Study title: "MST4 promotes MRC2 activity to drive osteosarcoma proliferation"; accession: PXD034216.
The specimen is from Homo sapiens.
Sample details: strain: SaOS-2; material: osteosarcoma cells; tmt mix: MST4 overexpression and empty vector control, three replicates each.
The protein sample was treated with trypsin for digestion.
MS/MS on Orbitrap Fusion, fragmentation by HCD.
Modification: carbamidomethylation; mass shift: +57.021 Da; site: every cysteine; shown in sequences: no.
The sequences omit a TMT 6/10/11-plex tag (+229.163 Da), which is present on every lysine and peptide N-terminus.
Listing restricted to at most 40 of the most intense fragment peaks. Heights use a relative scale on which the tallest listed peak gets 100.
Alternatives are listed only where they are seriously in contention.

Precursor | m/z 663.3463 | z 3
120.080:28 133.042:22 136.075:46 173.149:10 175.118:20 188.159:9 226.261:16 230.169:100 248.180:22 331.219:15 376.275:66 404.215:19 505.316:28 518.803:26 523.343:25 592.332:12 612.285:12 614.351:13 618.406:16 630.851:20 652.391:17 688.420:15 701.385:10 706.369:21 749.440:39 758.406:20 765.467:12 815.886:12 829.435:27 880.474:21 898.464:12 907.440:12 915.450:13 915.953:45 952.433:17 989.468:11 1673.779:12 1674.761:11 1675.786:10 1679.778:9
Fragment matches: 376.28 (y(1)+), 505.32 (y(2)+), 618.41 (y(3)+), 765.47 (y(4)+), 518.80 (y(6)++), 331.22 (b(1)+), 592.33 (b(3)+), 706.37 (b(4)+), 952.43 (b(6)+), 612.29 (b(8)++), 120.08 (Imm-F), 230.17 (cleaved tag)
Rank 1: TFNNMDRDFLEK (0.99)
Modifications: only the fixed ones | Calculated mass: 1987.0239 Da | Precursor error: -3.4 ppm | Cleavages seen: 8 of 11 | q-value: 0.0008